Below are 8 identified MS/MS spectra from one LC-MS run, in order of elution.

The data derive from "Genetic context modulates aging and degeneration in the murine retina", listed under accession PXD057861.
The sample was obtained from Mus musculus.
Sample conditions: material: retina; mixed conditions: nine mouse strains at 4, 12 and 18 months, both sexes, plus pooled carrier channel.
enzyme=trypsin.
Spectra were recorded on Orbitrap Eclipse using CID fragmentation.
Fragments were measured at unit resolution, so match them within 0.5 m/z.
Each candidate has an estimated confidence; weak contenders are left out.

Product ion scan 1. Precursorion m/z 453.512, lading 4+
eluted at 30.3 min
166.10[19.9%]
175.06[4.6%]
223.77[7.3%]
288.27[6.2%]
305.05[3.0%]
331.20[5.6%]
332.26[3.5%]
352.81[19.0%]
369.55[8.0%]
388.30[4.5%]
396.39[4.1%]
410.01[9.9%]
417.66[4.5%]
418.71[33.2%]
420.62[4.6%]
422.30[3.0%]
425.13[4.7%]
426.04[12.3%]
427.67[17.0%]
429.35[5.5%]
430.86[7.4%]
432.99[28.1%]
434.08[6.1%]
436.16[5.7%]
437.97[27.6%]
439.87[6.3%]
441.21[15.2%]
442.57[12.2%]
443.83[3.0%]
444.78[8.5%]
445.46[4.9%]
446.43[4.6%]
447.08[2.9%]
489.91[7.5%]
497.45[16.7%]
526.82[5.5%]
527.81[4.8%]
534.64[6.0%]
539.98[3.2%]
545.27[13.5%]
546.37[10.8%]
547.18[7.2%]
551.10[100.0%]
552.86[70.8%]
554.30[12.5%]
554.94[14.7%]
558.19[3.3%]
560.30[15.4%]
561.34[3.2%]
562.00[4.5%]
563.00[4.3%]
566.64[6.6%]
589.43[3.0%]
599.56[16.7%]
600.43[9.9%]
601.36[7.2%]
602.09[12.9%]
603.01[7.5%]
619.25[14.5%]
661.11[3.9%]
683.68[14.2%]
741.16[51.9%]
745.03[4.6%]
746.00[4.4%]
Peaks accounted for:
mz,ion
175.06,y1
331.20,y2
166.10,y2++
288.27,y4++
352.81,y5++
369.55,b1++
426.04,b2++
554.30,b4++
619.25,b5++
683.68,b6++
741.16,b7++
Call: (tmtpro)-K(tmtpro)LQEEEDRR (99%)
Explained intensity: 22%; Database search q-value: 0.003; Protein: Ubiquitin carboxyl-terminal hydrolase MINDY-2 (Mindy2, Q6PDI6); Organism: Mus musculus; Measured neutral mass: 1810.019 Da

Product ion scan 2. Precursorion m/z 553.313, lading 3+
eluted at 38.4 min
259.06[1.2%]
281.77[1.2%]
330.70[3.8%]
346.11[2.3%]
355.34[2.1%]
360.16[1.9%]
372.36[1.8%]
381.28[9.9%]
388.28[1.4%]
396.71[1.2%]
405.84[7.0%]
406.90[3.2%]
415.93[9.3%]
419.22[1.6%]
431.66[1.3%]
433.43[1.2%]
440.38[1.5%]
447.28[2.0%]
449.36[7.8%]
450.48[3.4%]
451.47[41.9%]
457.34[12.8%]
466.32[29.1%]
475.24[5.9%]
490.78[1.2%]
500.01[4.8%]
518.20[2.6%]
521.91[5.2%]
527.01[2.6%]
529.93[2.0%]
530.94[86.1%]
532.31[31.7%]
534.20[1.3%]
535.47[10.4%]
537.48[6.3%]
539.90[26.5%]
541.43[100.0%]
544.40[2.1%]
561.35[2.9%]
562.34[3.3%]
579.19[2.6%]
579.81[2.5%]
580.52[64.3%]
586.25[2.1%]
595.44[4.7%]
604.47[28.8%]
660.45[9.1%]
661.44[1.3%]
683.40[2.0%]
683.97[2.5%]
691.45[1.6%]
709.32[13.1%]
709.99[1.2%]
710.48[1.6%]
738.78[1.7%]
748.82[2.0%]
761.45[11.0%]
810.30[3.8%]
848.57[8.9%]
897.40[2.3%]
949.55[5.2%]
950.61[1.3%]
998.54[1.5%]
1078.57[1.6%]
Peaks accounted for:
mz,ion
451.47,y1
580.52,y2
709.32,y3
355.34,y3++
810.30,y4
405.84,y4++
897.40,y5
449.36,y5++
500.01,y6++
561.35,b2
660.45,b3
761.45,b4
381.28,b4++
848.57,b5
949.55,b6
475.24,b6++
539.90,b7++
562.34,y2-H2O
544.40,b2-NH3
415.93,b5-H2O++
466.32,b6-H2O++
530.94,b7-H2O++
595.44,b8-H2O++
604.47,b8++ or y8-H2O++
661.44,b3 13C
950.61,b6 13C
Call: (tmtpro)-QQVTSTEEK(tmtpro) (99%)
Explained intensity: 63%; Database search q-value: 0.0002; Protein: Rootletin (Crocc, Q8CJ40); Organism: Mus musculus; Measured neutral mass: 1656.917 Da

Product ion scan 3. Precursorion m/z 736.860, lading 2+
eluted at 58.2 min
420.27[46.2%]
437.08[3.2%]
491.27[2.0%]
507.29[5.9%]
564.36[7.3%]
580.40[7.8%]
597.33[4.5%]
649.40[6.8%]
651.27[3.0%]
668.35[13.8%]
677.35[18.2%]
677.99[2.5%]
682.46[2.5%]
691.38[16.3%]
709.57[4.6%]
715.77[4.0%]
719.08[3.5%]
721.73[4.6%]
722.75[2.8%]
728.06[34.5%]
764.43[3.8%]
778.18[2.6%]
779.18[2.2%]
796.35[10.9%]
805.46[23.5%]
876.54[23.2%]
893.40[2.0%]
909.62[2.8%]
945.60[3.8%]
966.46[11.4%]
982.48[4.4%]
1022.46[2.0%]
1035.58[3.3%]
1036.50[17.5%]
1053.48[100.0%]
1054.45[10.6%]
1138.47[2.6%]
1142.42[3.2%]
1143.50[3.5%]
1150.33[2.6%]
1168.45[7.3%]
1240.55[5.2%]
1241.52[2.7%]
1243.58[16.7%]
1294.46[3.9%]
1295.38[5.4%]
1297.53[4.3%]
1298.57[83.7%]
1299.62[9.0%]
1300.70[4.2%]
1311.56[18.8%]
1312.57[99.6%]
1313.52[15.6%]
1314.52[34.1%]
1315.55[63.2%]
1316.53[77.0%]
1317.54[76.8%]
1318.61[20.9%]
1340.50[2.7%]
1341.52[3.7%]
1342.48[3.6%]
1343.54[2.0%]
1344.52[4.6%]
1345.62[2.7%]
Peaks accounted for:
mz,ion
437.08,y3
597.33,y4
668.35,y5
796.35,y6
966.46,y8
1053.48,y9
420.27,b1
507.29,b2
564.36,b3
677.35,b4
805.46,b5
876.54,b6
1036.50,b7
1298.57,b9
651.27,y5-NH3
1035.58,y9-H2O
649.40,a4
728.06,prec-H2O++
1054.45,y9 13C
1299.62,b9 13C
Call: (tmtpro)-DSGIQAC(cam)FDR (99%)
Explained intensity: 44%; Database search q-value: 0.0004; Protein: Guanine nucleotide-binding protein G(t) subunit alpha-1 (Gnat1, P20612); Organism: Mus musculus; Measured neutral mass: 1471.705 Da

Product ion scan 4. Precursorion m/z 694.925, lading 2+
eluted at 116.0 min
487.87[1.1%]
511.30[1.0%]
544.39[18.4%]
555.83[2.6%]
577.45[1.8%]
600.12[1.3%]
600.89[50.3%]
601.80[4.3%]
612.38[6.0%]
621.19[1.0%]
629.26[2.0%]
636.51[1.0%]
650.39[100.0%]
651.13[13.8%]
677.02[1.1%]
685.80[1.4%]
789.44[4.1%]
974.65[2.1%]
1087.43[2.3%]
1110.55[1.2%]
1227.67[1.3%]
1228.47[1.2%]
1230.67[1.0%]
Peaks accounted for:
mz,ion
789.44,b5
974.65,b7
1087.43,b8
Call: (tmtpro)-NSALVGQLLVA (90%)
Explained intensity: 4%; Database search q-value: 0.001; Protein: D-ribitol-5-phosphate cytidylyltransferase (Crppa, Q5RJG7); Organism: Mus musculus; Measured neutral mass: 1387.835 Da

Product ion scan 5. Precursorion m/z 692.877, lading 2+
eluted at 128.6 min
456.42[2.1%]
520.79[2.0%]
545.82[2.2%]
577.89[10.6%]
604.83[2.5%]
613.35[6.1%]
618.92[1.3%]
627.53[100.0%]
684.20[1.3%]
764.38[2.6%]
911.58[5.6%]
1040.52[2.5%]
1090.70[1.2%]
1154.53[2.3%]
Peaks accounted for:
mz,ion
764.38,b4
911.58,b5
1040.52,b6
1154.53,b7
577.89,b7++
456.42,y4-H2O
Call: (tmtpro)-SMQLFENVI (90%)
Explained intensity: 18%; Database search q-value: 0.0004; Measured neutral mass: 1383.739 Da

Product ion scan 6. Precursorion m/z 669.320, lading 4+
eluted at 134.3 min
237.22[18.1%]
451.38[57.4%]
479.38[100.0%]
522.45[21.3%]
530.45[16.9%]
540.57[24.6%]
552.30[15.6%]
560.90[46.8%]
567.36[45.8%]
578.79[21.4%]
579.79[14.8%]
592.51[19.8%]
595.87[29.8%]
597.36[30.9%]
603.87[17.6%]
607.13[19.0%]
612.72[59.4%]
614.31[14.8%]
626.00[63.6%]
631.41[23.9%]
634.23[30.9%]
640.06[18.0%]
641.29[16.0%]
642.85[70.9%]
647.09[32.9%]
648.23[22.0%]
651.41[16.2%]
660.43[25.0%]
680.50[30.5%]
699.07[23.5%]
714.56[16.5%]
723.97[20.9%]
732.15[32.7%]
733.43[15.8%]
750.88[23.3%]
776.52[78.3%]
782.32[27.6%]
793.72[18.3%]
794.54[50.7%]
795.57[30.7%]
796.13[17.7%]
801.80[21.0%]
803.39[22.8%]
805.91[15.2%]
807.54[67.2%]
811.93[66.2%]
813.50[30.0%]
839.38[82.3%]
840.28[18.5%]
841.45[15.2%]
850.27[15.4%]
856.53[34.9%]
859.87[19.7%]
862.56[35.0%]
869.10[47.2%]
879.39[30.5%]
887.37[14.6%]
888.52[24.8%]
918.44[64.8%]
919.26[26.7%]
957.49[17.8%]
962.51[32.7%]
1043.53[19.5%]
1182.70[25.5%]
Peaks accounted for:
mz,ion
237.22,y2
782.32,y7
839.38,y8
567.36,b2
680.50,b3
794.54,b4
957.49,b5
776.52,b10++
811.93,b11++
869.10,b12++
918.44,b13++
795.57,b4 13C
840.28,y8 13C
Call: (tmtpro)-VYINYYDMNAANVGWNGSTFA (90%)
Explained intensity: 29%; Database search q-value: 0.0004; Protein: Macrophage migration inhibitory factor (Mif, P34884); Organism: Mus musculus; Measured neutral mass: 2673.251 Da

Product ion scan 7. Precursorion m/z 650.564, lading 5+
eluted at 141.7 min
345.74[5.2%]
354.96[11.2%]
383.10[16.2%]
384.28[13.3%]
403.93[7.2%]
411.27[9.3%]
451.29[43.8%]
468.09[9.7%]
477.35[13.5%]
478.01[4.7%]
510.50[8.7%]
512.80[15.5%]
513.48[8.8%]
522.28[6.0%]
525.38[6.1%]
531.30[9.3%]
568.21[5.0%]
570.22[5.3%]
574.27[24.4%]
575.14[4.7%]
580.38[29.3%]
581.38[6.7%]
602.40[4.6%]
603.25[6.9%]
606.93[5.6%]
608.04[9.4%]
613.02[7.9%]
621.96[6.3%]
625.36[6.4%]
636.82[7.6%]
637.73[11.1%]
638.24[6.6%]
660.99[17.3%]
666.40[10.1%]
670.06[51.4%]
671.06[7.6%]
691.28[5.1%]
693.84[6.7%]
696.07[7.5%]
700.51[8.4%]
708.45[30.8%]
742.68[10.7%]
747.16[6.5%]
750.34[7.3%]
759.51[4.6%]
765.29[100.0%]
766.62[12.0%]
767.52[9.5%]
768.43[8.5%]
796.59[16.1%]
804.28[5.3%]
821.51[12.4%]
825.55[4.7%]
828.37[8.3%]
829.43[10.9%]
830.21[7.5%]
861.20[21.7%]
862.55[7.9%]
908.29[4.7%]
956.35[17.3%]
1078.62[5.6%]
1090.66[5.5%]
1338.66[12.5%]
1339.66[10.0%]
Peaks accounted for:
mz,ion
451.29,y1
580.38,y2
708.45,y3
354.96,y3++
821.51,y4
411.27,y4++
468.09,y5++
765.29,y11++
829.43,y12++
956.35,y15++
666.40,b3
477.35,b6++
512.80,b7++
1338.66,b10
670.06,b10++
796.59,b13++
861.20,b14++
581.38,y2 13C
1339.66,b10 13C
Call: (tmtpro)-ITFTGEADQAPGVEPGDIVLLLQEK(tmtpro) (90%)
Explained intensity: 55%; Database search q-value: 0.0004; Protein: DnaJ homolog subfamily A member 2 (Dnaja2, Q9QYJ0); Organism: Mus musculus; Measured neutral mass: 3247.784 Da

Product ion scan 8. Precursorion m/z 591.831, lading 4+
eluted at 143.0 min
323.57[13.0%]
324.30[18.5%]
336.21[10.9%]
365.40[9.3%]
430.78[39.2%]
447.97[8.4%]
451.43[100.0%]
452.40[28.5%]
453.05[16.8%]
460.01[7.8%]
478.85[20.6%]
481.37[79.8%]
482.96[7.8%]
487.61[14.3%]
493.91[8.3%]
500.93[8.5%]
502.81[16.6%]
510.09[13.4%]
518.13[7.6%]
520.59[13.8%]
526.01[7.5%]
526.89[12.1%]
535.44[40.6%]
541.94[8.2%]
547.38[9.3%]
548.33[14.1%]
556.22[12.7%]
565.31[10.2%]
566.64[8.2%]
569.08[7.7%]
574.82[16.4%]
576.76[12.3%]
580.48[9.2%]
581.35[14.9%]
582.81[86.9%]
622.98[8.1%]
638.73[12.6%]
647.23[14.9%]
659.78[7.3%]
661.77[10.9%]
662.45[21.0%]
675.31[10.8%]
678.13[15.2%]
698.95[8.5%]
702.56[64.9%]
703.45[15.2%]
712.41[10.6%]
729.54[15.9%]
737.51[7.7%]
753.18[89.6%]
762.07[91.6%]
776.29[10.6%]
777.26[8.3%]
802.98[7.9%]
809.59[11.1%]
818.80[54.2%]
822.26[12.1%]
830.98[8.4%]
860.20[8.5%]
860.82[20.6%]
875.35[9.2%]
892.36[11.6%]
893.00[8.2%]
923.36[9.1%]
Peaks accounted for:
mz,ion
451.43,y1
582.81,y2
729.54,y3
702.56,y9++
753.18,y10++
860.20,y12++
510.09,b7++
762.07,b11++
818.80,b12++
892.36,b13++
452.40,y1 13C
Call: (tmtpro)-VLEDVTGEEFVLFMK(tmtpro) (90%)
Explained intensity: 44%; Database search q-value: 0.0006; Protein: Apoptosis inhibitor 5 (Api5, O35841); Organism: Mus musculus; Measured neutral mass: 2363.295 Da